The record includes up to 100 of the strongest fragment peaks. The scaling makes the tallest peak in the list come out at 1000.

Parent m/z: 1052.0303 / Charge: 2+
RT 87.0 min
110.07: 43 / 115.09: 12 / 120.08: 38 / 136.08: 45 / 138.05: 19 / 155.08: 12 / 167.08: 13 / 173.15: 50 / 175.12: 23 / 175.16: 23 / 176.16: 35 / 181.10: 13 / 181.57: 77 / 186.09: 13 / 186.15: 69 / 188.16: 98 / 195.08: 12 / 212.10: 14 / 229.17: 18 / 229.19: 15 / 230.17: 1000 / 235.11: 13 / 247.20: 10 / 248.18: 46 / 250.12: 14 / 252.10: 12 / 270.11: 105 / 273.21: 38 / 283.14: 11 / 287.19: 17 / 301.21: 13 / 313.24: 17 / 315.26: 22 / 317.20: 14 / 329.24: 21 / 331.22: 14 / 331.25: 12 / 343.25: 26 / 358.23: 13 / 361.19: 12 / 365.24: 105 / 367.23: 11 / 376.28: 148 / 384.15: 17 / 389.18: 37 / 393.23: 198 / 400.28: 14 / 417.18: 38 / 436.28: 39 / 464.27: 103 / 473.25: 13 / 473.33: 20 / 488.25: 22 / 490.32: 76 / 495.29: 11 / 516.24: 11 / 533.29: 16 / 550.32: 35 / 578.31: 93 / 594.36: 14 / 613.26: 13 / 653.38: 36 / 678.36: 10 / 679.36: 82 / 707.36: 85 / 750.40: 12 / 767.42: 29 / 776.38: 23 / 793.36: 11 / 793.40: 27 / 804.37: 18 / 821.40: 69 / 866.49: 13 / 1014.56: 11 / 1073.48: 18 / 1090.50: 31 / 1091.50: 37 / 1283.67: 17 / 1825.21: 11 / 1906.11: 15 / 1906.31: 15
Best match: [+229.1629]-YANENPGDFVNYNK[+229.1629]
P(correct): 0.99
Monoisotopic mass: 2102.0475 Da
Explained intensity: 68%
Backbone bonds with an ion: 11 of 13
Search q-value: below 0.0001
Protein: Inactive phospholipase C-like protein 2 (Plcl2, Q8K394)
Protein positions: 657-670
Organism: Mus musculus
Annotation: 376.28: y1 +K[+229.1629] | 490.32: y2 +N | 653.38: y3 +Y | 767.42: y4 +N | 866.49: y5 +V | 393.23: b1 +[+229.1629]-Y | 464.27: b2 +A | 578.31: b3 +N | 707.36: b4 +E | 821.40: b5 +N | 1090.50: b8 +PGD | 750.40: y4-NH3 | 804.37: b5-NH3 | 1073.48: b8-NH3 | 365.24: a1 | 436.28: a2 | 550.32: a3 | 679.36: a4 | 793.40: a5 | 270.11: PGD internal | 361.19: FVN internal | 384.15: NPGD internal | 417.18: PGDF internal | 516.24: PGDFV internal | 120.08: imm(F) | 136.08: imm(Y) | 230.17: intact tag | 1091.50: b8 M+1

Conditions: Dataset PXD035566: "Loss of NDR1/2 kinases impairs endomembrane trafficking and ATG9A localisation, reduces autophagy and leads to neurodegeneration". The material is from Mus musculus. Protein cleavage by trypsin. The peptide ions were fragmented by HCD; the mass spectrometer was Orbitrap Eclipse.